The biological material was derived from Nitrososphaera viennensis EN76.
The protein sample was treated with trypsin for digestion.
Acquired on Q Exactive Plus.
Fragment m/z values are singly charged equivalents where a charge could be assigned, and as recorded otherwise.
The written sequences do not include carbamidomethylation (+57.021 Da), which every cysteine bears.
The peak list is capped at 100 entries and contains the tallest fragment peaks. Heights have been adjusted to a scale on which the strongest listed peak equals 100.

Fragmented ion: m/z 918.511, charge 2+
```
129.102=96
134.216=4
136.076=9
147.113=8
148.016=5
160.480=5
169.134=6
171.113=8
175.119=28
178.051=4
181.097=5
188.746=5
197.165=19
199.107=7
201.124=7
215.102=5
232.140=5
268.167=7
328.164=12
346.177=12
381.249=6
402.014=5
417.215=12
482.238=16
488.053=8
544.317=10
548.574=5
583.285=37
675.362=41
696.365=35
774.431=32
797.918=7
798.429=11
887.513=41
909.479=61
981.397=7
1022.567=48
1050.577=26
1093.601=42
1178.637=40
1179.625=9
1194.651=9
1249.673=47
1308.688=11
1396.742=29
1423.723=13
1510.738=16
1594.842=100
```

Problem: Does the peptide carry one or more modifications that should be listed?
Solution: No modification to report.

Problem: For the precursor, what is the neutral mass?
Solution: With 1.00728 as the proton mass, (m/z − 1.00728) × 2 = 1835.007 Da.

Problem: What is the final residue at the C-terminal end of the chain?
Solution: Arginine, written R.

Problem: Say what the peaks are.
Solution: {"y1 +R": 175.119, "y5": 544.317, "y6 +M": 675.362, "y7 +V": 774.431, "y8 +L": 887.513, "y9 +Y": 1050.577, "y10 +Q": 1178.637, "y11 +A": 1249.673, "y12 +F": 1396.742, "y14 +PT": 1594.842, "y14^2": 797.918, "int PT-CO": 171.113, "int PT-H2O": 181.097, "int PT": 199.107, "int PTF-H2O": 328.164, "int PTF": 346.177, "int PTFA": 417.215, "imm(Y)": 136.076}

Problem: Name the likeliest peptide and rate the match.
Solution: KIPTFAQYLVMANAIR - confident

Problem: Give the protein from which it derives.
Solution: DNA topoisomerase (ATP-hydrolyzing) (top6A, A0A060HVM6), residues 70 to 85.

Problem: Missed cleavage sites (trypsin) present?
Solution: 1, C-terminal to K1.